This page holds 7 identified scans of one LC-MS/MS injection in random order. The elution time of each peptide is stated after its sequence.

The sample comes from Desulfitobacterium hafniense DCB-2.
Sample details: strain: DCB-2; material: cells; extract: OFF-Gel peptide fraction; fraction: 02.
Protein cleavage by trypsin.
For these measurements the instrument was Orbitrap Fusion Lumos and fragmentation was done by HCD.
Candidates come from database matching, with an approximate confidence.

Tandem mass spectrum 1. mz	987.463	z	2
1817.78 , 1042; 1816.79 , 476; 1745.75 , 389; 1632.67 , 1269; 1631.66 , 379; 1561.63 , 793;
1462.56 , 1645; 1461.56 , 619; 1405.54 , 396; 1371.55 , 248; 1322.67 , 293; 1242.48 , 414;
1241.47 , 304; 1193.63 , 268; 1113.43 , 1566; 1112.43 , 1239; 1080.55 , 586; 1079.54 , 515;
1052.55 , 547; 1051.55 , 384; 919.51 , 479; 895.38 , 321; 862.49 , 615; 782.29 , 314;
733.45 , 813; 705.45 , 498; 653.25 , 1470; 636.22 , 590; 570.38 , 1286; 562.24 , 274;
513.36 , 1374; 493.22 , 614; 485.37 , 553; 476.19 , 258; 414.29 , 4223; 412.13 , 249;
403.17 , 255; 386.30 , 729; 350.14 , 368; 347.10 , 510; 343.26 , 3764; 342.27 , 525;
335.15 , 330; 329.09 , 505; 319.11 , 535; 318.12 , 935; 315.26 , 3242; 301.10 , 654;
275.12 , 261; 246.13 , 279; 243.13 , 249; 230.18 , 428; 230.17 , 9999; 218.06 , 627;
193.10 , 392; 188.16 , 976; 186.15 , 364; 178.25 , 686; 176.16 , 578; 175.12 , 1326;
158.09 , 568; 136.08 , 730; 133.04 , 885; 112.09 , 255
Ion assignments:
immonium R-NH3	112.09
immonium C(cam)	133.04
immonium Y	136.08
y1-NH3	158.09
y1	175.12
GC[Carbamidomethyl] internal	218.06
intact tag	230.17
LE internal	243.13
C[Carbamidomethyl]GT-H2O internal	301.10
a1	315.26
y2-NH3	318.12
C[Carbamidomethyl]GT internal	319.11
EGC[Carbamidomethyl]-H2O internal	329.09
y2	335.15
b1	343.26
EGC[Carbamidomethyl] internal	347.10
GYE internal	350.14
a2	386.30
C[Carbamidomethyl]LE internal	403.17
b2	414.29
y4-NH3	476.19
a3	485.37
y4	493.22
b3	513.36
b4	570.38
y5-NH3	636.22
y5	653.25
a5	705.45
b5	733.45
y6	782.29
b6	862.49
y7	895.38
b7	919.51
a8	1051.55
b8	1079.54
b8+i	1080.55
y9	1112.43
y9+i	1113.43
y10	1241.47
y10+i	1242.48
y12	1461.56
y14	1631.66
What it could be:
1. [TMT6plex]-IAVGYEGC[Carbamidomethyl]LEC[Carbamidomethyl]GTC[Carbamidomethyl]R (prob. 99%)
Retention time: 81.3 min

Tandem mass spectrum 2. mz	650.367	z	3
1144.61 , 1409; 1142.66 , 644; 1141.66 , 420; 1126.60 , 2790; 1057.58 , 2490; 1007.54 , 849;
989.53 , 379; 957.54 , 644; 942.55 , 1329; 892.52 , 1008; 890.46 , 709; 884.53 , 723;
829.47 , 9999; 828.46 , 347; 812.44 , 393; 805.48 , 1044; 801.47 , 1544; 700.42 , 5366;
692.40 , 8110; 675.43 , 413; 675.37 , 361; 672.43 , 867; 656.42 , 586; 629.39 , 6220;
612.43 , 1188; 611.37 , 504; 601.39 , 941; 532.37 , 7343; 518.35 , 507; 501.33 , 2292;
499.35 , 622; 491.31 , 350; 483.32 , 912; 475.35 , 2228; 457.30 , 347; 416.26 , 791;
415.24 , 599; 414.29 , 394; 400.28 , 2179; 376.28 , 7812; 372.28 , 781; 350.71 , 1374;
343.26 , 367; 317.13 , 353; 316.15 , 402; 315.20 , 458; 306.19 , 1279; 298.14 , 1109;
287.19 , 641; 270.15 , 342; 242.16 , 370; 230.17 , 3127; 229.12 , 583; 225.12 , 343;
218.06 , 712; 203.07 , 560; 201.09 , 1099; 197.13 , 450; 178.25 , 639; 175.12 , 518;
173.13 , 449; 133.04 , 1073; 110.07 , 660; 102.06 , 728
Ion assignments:
immonium E	102.06
immonium C(cam)	133.04
AE internal	201.09
DS internal	203.07
C[Carbamidomethyl]G internal	218.06
LD internal	229.12
intact tag	230.17
b1	287.19
LDS-H2O internal	298.14
LDS internal	316.15
C[Carbamidomethyl]GV internal	317.13
a2	372.28
y1	376.28
b2	400.28
y2	475.35
b3-H2O	483.32
b3	501.33
y3	532.37
a4	601.39
b4-H2O	611.37
b4	629.39
a5	672.43
y4-NH3	675.37
y4	692.40
b5	700.42
a6	801.47
y5	805.48
b6-NH3	812.44
b6	829.47
y6	892.52
b7	942.55
y7-H2O	989.53
y7	1007.54
b8	1057.58
b9-H2O	1126.60
b9	1144.61
What it could be:
1. [TMT6plex]-GITQAELDSLC[Carbamidomethyl]GVK[TMT6plex] (prob. 99%)
Probably co-isolated: [TMT6plex]-IAIEIDQIR (2+), giving y1 175.12, b2 414.29, y3 416.26, b4 656.42, b6 884.53, y8 957.54
Retention time: 94.6 min

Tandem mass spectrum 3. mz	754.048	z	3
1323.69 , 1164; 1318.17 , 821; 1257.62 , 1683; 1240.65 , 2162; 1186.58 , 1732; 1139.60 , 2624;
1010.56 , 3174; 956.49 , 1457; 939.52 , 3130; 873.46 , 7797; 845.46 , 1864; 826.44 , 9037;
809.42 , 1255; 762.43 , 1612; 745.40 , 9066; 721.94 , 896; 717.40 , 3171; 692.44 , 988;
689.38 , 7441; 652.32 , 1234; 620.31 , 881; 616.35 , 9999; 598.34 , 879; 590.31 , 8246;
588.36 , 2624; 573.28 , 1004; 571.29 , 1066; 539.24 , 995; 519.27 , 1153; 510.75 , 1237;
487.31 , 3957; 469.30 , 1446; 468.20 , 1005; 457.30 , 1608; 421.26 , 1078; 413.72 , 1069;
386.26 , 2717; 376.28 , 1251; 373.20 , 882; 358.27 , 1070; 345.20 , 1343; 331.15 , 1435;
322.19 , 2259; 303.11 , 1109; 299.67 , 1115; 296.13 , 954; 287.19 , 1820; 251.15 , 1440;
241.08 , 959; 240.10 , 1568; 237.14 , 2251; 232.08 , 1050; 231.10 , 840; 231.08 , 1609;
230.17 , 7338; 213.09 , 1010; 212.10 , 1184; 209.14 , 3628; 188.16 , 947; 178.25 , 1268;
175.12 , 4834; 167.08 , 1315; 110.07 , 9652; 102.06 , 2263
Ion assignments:
immonium E	102.06
immonium H	110.07
y1	175.12
HV-CO internal	209.14
TE-H2O internal	213.09
intact tag	230.17
TE internal	231.10
AC[Carbamidomethyl] internal	232.08
HV internal	237.14
IH internal	251.15
b1	287.19
AC[Carbamidomethyl]A internal	303.11
AIH internal	322.19
VAC[Carbamidomethyl] internal	331.15
a2	358.27
b2	386.26
y7^2	413.72
AIHV internal	421.26
HVAC[Carbamidomethyl] internal	468.20
b3-H2O	469.30
b3	487.31
y4	519.27
y5-NH3	573.28
a4	588.36
y5	590.31
b4-H2O	598.34
b4	616.35
y6	689.38
a5	717.40
b5	745.40
y7-NH3	809.42
y7	826.44
a6	845.46
b6	873.46
y8	939.52
b7-CH4SO	956.49
y9	1010.56
y10	1139.60
b9-CH4SO	1186.58
y11	1240.65
b10-CH4SO	1257.62
y12-CH4SO	1323.69
What it could be:
1. [TMT6plex]-GVTEEQM[Oxidation]TEAIHVAC[Carbamidomethyl]AIR (prob. 99%)
Retention time: 76.5 min

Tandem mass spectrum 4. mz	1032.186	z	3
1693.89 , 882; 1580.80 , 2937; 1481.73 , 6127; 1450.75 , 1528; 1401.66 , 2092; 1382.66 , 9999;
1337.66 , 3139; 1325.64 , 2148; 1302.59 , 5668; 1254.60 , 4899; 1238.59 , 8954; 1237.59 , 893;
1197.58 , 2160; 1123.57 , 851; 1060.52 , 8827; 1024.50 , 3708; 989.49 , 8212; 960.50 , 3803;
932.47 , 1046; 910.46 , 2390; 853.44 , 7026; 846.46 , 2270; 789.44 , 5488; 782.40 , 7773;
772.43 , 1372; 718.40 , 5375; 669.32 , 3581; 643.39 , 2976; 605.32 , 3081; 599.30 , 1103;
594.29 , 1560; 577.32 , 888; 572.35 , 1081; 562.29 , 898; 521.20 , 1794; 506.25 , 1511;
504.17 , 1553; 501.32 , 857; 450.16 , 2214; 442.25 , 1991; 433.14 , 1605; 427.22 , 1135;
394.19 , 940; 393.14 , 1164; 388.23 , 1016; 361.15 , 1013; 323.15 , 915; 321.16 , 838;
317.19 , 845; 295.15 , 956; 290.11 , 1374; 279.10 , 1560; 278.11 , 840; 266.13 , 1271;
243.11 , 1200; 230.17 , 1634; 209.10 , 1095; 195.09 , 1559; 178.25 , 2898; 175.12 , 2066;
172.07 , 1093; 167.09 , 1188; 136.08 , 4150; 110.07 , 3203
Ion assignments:
immonium H	110.07
immonium Y	136.08
GH-CO internal	167.09
GN internal	172.07
y1	175.12
GH internal	195.09
HA internal	209.10
intact tag	230.17
AGN internal	243.11
AGH internal	266.13
NY internal	278.11
YD internal	279.10
y3	317.19
GAGH internal	323.15
y4	388.23
NYD internal	393.14
b2-CH4SO	442.25
GNYD internal	450.16
y5	501.32
b2	506.25
y6	572.35
y12^2	599.30
b3-CH4SO	605.32
y7	643.39
b3	669.32
b4-CH4SO	718.40
y8	772.43
b4	782.40
b5-CH4SO	789.44
b6-CH4SO	846.46
b5	853.44
b6	910.46
y9	932.47
b7-CH4SO	960.50
y10	989.49
b7	1024.50
y11	1060.52
b8-CH4SO	1123.57
y12	1197.58
y13-NH3	1237.59
b9-CH4SO	1238.59
y13	1254.60
b9	1302.59
y14	1325.64
b10-CH4SO	1337.66
y15	1382.66
b10	1401.66
b11-CH4SO	1450.75
y16	1481.73
y17	1580.80
y18	1693.89
What it could be:
1. [TMT6plex]-M[Oxidation]EYLAGNYDVIVVGAGHAGC[Carbamidomethyl]EAALAAAR (prob. 99%)
Retention time: 98.8 min

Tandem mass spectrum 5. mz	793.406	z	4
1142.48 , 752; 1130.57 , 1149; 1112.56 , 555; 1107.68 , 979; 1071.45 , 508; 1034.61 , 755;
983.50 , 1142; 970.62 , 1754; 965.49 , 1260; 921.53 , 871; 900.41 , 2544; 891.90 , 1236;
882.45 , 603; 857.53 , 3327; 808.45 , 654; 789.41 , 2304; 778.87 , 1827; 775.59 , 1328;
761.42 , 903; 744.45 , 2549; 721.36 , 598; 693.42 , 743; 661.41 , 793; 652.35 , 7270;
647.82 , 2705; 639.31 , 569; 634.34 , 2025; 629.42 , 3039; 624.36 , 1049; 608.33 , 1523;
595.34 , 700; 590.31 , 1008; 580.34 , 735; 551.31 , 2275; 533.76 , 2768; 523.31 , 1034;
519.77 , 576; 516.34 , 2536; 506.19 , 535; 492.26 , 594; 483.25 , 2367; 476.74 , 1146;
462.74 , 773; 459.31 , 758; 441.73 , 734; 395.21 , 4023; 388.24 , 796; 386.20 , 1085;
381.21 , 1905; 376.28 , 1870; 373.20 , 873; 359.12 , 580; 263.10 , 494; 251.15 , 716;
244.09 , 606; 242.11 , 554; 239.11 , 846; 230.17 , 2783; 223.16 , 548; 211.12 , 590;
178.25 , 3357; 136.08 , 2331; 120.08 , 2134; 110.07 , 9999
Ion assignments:
immonium H	110.07
immonium F	120.08
immonium Y	136.08
TH-CO internal	211.12
HL-CO internal	223.16
intact tag	230.17
TH internal	239.11
DQ internal	244.09
HL internal	251.15
DF internal	263.10
DQD internal	359.12
y1	376.28
b5-H2O^2	386.20
b2	388.24
b5^2	395.21
y2-CH4SO	459.31
b6^2	476.74
DFDQ internal	506.19
y3-CH4SO	516.34
y2	523.31
b7^2	533.76
b3	551.31
y3	580.34
b8^2	590.31
a4	624.36
y4-CH4SO	629.42
b4-H2O	634.34
b9-NH3^2	639.31
b9^2	647.82
b4	652.35
y4	693.42
b10^2	721.36
y5-CH4SO	744.45
a5	761.42
b11^2	778.87
b5	789.41
y5	808.45
y6-CH4SO	857.53
b13-NH3^2	891.90
b13^2	900.41
y6	921.53
y7-CH4SO	970.62
y7	1034.61
y8-CH4SO	1107.68
What it could be:
1. [TMT6plex]-GTYTHYNLDFDQDVTHLLDLGM[Oxidation]K[TMT6plex] (prob. 99%)
Retention time: 111.0 min

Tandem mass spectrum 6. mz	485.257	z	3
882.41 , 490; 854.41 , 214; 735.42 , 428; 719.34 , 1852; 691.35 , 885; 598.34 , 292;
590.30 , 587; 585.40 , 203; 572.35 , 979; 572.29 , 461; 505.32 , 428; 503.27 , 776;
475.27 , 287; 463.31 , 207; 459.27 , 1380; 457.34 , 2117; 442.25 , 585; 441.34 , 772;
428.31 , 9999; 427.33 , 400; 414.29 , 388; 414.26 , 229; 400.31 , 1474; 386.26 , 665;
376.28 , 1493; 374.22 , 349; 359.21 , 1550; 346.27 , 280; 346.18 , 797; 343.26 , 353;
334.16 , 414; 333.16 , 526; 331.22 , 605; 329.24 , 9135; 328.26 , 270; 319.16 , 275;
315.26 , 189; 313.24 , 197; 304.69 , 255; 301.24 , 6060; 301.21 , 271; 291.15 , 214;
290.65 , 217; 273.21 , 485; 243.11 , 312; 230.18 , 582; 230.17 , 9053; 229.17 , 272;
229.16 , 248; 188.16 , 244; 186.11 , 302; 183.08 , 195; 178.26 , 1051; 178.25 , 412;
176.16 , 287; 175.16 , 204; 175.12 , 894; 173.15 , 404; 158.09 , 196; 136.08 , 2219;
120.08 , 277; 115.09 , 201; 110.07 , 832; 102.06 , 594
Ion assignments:
immonium E	102.06
immonium Y	136.08
y1-NH3	158.09
y1	175.12
intact tag	230.17
y3	346.18
b2	374.22
y4	459.27
a3	475.27
b3	503.27
b4-H2O	572.29
y5	572.35
b4	590.30
a5	691.35
b5	719.34
y6	735.42
a6	854.41
b6	882.41
What it could be:
1. [TMT6plex]-SGESEYLINGR (prob. 99%)
Retention time: 67.3 min

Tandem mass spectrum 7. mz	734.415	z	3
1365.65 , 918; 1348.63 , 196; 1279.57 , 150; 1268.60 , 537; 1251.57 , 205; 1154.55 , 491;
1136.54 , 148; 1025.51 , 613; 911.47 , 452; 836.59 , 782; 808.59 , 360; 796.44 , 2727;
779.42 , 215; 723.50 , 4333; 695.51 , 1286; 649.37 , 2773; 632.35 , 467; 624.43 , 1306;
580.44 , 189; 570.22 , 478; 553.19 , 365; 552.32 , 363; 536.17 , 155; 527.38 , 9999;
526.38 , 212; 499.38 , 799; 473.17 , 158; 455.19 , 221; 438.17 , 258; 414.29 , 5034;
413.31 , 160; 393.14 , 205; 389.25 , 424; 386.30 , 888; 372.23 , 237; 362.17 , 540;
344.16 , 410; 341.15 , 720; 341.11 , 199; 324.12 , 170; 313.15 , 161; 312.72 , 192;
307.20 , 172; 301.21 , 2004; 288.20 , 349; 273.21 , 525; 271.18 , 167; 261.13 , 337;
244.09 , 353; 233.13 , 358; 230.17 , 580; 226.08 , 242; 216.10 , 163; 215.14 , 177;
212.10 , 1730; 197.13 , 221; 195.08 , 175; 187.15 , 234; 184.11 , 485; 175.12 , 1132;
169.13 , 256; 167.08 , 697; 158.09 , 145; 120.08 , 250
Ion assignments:
immonium F	120.08
y1-NH3	158.09
PV-CO internal	169.13
y1	175.12
PN-CO internal	184.11
TI-CO internal	187.15
PV internal	197.13
PN internal	212.10
TI internal	215.14
NE-CO internal	216.10
NE-H2O internal	226.08
intact tag	230.17
PY-CO internal	233.13
NE internal	244.09
PY internal	261.13
y2-NH3	271.18
a1	273.21
y2	288.20
b1	301.21
PNE internal	341.15
PYT-H2O internal	344.16
PYT internal	362.17
y3-NH3	372.23
a2	386.30
y3	389.25
b2	414.29
PNEN internal	455.19
NEND internal	473.17
a3	499.38
b3	527.38
y4	552.32
PNEND internal	570.22
b4	624.43
y5-NH3	632.35
y5	649.37
a5	695.51
b5	723.50
y6-NH3	779.42
y6	796.44
a6	808.59
b6	836.59
y7	911.47
y8	1025.51
y9-H2O	1136.54
y9	1154.55
y10-NH3	1251.57
y10	1268.60
y11-NH3	1348.63
y11	1365.65
What it could be:
1. [TMT6plex]-ALLPVIPNENDFPYTIR (prob. 99%)
Retention time: 118.3 min